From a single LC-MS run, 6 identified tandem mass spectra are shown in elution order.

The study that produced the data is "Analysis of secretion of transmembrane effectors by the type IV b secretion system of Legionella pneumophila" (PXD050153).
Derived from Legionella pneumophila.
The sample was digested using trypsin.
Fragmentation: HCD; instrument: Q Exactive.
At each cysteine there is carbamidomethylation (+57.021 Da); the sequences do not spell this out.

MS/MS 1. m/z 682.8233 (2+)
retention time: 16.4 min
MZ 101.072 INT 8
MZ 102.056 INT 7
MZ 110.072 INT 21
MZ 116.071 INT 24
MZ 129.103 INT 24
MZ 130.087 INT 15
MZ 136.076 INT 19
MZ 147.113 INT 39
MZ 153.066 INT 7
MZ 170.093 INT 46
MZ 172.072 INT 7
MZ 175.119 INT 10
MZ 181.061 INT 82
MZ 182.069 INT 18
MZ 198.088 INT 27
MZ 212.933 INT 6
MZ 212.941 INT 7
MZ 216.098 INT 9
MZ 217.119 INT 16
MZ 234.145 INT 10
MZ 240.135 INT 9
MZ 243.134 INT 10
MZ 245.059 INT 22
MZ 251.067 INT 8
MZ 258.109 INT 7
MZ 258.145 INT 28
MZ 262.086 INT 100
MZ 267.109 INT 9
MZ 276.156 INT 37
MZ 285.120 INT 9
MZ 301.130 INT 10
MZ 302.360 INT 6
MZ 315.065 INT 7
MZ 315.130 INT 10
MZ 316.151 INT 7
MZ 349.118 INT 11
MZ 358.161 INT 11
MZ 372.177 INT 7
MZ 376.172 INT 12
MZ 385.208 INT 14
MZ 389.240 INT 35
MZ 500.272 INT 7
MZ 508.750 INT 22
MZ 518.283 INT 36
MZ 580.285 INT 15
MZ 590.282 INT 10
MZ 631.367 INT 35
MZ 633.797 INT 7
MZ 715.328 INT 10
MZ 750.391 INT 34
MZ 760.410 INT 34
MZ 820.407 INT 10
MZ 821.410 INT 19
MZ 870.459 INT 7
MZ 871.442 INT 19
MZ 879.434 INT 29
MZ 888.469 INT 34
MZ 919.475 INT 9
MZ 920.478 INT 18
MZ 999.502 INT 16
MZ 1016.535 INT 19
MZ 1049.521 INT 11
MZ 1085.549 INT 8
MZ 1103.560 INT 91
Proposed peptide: NM[Oxidation]SQQELEIEK - very high
PTMs: oxidation on M2
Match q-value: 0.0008
Protein match: Beta lactamase induction signal transducer AmpG (ampG, Q5ZXD9)
Annotation: imm(Q) = 101.072, imm(E) = 102.056, y1-H2O = 129.103, y1-NH3 = 130.087, y1 = 147.113, b2-CH4SO = 198.088, internal-SQ = 216.098, internal-EL = 243.134, b2-NH3 = 245.059, internal-QE = 258.109, y2-H2O = 258.145, b2 = 262.086, y2 = 276.156, b3-CH4SO = 285.120, b3 = 349.118, internal-ELE = 372.177, y3 = 389.240, y4-H2O = 500.272, y4 = 518.283, y5 = 631.367, y6 = 760.410, y7-H2O = 870.459, y7-NH3 = 871.442, y7 = 888.469, y8-NH3 = 999.502, y8 = 1016.535, y9-H2O = 1085.549, y9 = 1103.560

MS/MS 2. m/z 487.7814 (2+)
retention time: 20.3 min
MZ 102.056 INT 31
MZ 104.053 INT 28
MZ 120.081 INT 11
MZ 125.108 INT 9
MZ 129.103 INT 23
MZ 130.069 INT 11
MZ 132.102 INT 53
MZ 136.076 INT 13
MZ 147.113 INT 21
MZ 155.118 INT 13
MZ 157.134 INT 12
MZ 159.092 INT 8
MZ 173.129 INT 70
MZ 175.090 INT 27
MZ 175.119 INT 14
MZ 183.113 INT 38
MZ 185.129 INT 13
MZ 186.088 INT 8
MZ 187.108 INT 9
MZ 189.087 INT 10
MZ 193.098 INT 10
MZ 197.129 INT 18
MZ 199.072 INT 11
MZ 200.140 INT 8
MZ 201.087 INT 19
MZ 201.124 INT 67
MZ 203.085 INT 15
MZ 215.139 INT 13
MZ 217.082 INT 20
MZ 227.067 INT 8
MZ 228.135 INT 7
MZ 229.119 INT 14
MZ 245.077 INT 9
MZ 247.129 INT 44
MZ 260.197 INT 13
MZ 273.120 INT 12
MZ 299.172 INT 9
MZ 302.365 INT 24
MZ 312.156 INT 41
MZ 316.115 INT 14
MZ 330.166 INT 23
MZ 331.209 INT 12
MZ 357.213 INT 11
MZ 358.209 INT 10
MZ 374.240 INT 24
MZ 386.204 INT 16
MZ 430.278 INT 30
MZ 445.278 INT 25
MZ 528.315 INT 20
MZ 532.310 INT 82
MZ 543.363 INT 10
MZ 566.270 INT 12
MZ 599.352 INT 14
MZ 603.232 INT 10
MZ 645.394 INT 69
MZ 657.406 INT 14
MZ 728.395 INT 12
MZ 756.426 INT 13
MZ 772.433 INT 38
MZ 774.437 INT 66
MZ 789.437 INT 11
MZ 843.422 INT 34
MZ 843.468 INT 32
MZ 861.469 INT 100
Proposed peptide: LSELSANLK - very high
PTMs: none
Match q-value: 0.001
Annotation: imm(E) = 102.056, y1-H2O = 129.103, y1 = 147.113, a2 = 173.129, b2-H2O = 183.113, internal-AN = 186.088, internal-SE-CO = 189.087, internal-SE-H2O = 199.072, internal-NL-CO = 200.140, b2 = 201.124, internal-SE = 217.082, internal-NL = 228.135, y2 = 260.197, internal-SAN = 273.120, internal-ANL = 299.172, b3-H2O = 312.156, b3 = 330.166, y3-NH3 = 357.213, y3 = 374.240, internal-LSAN = 386.204, y4 = 445.278, y5 = 532.310, y6 = 645.394, y7-H2O = 756.426, y7 = 774.437, y8 = 861.469

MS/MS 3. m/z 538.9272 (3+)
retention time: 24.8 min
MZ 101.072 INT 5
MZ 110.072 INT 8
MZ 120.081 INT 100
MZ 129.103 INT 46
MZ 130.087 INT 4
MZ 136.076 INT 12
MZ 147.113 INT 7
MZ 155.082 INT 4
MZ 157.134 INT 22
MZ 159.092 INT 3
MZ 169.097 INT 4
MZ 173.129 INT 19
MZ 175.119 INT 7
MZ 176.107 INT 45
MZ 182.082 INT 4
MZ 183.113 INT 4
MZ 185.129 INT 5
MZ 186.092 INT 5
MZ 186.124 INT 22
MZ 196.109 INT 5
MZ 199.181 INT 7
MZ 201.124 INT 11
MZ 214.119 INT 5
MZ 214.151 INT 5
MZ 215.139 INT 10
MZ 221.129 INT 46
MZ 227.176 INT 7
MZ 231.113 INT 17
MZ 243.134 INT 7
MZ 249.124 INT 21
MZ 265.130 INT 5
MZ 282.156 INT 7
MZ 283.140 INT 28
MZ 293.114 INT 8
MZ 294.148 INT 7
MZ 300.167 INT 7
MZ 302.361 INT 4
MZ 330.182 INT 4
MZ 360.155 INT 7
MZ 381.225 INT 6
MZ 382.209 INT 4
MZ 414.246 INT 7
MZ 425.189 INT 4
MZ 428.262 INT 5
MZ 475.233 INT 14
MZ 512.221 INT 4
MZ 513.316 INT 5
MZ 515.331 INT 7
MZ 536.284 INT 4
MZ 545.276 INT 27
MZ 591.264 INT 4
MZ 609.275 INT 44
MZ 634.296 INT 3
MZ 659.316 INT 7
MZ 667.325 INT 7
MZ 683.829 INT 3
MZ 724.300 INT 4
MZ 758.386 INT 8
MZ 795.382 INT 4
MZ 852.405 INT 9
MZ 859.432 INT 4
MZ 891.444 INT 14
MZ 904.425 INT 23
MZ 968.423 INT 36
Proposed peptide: FTVNGKPFDPSMM[Oxidation]K - high
PTMs: oxidation on M13
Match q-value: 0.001
Annotation: imm(F) = 120.081, y1-H2O = 129.103, y1-NH3 = 130.087, y1 = 147.113, a2 = 221.129, b2-H2O = 231.113, b2 = 249.124, y2 = 294.148, internal-NGK = 300.167, b3-H2O = 330.182, internal-PFD = 360.155, y3 = 425.189, y4 = 512.221, y5-CH4SO = 545.276, y5-H2O = 591.264, y5 = 609.275, y11++ = 634.296, y12++ = 683.829, y6 = 724.300, y8-CH4SO = 904.425, y8 = 968.423

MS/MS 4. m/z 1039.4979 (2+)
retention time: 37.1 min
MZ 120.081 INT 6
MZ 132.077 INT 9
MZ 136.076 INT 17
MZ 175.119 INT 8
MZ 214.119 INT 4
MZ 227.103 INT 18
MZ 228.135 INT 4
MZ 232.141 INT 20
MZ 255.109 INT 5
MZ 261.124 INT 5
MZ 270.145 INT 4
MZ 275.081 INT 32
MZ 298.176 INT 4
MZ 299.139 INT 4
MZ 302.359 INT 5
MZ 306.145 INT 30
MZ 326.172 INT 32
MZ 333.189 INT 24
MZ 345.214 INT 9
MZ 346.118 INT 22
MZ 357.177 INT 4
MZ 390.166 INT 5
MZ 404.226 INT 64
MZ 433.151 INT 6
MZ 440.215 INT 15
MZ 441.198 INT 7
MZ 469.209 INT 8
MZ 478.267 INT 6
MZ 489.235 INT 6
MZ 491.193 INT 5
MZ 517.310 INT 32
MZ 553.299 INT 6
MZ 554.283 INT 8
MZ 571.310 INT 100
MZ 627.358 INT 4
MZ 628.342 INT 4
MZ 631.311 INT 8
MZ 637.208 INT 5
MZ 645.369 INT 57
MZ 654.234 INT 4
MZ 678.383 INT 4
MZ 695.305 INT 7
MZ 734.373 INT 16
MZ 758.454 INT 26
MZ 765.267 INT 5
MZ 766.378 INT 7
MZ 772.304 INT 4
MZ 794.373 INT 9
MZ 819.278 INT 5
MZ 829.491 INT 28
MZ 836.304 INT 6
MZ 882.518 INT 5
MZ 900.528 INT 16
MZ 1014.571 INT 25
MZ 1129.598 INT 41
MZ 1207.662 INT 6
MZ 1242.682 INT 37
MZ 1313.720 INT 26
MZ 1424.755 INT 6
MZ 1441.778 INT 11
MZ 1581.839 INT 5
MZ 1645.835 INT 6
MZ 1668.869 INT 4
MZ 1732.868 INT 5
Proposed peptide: NCASGM[Oxidation]QALDNAAIQIATGR - very high
PTMs: oxidation on M6
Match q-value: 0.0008
Annotation: y1 = 175.119, y2 = 232.141, b2 = 275.081, y3 = 333.189, b3 = 346.118, y4 = 404.226, b4 = 433.151, y5 = 517.310, y6-H2O = 627.358, y6-NH3 = 628.342, b6 = 637.208, y6 = 645.369, y7 = 758.454, b7 = 765.267, b8-CH4SO = 772.304, b8-NH3 = 819.278, y8 = 829.491, b8 = 836.304, y9-H2O = 882.518, y9 = 900.528, y10 = 1014.571, y11 = 1129.598, y12 = 1242.682, y13 = 1313.720, y14-NH3 = 1424.755, y14 = 1441.778, y16-CH4SO = 1581.839, y16 = 1645.835, y17-CH4SO = 1668.869, y17 = 1732.868

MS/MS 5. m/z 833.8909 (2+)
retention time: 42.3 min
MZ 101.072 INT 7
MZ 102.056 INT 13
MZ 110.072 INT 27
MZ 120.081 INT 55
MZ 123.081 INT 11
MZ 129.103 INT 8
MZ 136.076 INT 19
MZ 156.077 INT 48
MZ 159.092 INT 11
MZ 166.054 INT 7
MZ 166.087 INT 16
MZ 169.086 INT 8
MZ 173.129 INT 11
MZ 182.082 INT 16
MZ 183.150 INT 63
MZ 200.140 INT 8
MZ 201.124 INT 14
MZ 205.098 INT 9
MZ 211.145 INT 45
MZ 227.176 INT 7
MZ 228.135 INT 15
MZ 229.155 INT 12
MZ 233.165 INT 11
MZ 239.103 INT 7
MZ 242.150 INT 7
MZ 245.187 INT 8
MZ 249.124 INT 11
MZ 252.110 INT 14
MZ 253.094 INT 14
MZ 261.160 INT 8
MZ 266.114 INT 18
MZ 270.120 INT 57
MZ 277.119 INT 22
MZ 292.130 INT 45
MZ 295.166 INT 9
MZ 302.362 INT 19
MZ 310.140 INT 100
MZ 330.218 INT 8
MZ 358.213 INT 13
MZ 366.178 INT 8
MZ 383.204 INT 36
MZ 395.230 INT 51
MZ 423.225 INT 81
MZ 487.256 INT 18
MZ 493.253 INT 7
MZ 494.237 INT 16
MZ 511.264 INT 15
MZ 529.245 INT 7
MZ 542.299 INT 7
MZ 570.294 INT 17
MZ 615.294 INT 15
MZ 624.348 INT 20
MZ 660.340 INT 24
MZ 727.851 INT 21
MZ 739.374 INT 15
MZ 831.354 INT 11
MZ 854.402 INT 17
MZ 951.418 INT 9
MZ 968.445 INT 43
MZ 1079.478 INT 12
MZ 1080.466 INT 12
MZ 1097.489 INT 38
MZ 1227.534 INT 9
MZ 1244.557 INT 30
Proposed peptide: [Gln->pyro-Glu]-QTPLFENDDLQINH - very high
PTMs: cyclisation to pyroglutamate on the N-terminus
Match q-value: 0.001
Annotation: imm(Q) = 101.072, imm(E) = 102.056, imm(H) = 110.072, imm(F) = 120.081, y1 = 156.077, internal-PL-CO = 183.150, internal-IN-CO = 200.140, internal-PL = 211.145, internal-IN = 228.135, internal-LF-CO = 233.165, internal-LQ = 242.150, internal-FE-CO = 249.124, y2-H2O = 252.110, y2-NH3 = 253.094, internal-LF = 261.160, y2 = 270.120, internal-FE = 277.119, b3-H2O = 292.130, b3 = 310.140, internal-PLF = 358.213, y3-NH3 = 366.178, y3 = 383.204, a4 = 395.230, b4 = 423.225, internal-PLFE = 487.256, y4-H2O = 493.253, y4-NH3 = 494.237, y4 = 511.264, a5 = 542.299, b5 = 570.294, y5 = 624.348, y12++ = 727.851, y6 = 739.374, y7 = 854.402, y8-NH3 = 951.418, y8 = 968.445, y9-H2O = 1079.478, y9-NH3 = 1080.466, y9 = 1097.489, y10-NH3 = 1227.534, y10 = 1244.557

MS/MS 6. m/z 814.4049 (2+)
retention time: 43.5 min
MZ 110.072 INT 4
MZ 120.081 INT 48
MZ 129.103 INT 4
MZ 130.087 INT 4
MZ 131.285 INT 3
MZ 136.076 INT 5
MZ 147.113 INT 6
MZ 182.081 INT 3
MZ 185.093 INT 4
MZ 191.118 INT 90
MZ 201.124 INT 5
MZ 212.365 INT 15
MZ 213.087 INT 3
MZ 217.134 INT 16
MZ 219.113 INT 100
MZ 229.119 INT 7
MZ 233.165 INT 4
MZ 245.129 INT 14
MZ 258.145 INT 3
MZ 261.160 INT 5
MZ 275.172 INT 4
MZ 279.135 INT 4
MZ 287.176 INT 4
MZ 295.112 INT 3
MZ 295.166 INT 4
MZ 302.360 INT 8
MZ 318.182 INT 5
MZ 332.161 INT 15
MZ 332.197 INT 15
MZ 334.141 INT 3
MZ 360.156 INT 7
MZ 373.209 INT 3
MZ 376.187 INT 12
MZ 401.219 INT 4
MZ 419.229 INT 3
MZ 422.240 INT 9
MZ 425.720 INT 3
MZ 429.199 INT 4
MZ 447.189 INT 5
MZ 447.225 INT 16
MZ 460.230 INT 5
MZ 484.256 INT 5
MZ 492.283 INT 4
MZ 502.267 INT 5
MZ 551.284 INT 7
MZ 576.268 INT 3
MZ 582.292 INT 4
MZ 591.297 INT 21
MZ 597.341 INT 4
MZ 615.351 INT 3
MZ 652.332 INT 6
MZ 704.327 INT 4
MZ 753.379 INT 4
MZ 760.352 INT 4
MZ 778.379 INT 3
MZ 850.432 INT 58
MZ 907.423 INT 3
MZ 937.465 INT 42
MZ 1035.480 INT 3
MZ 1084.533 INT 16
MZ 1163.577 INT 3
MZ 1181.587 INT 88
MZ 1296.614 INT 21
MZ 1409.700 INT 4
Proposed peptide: AFLDPFSPTTEFQK - very high
PTMs: none
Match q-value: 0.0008
Annotation: imm(F) = 120.081, y1-H2O = 129.103, y1-NH3 = 130.087, y1 = 147.113, internal-SP = 185.093, a2 = 191.118, internal-LD-CO = 201.124, internal-DP = 213.087, internal-PF-CO = 217.134, b2 = 219.113, internal-LD = 229.119, internal-FL-CO = 233.165, internal-PF = 245.129, y2-NH3 = 258.145, internal-FL = 261.160, y2 = 275.172, internal-PFS = 332.161, b3 = 332.197, internal-DPF = 360.156, internal-FLD = 376.187, a4 = 419.229, y3 = 422.240, y7++ = 425.720, internal-PTTE = 429.199, internal-DPFS = 447.189, b4 = 447.225, y8-H2O++ = 460.230, y4 = 551.284, internal-PTTEF = 576.268, y10-H2O++ = 582.292, y10++ = 591.297, y5 = 652.332, internal-PTTEFQ = 704.327, y6 = 753.379, b7 = 778.379, y7 = 850.432, y8 = 937.465, y9 = 1084.533, y10-H2O = 1163.577, y10 = 1181.587, y11 = 1296.614, y12 = 1409.700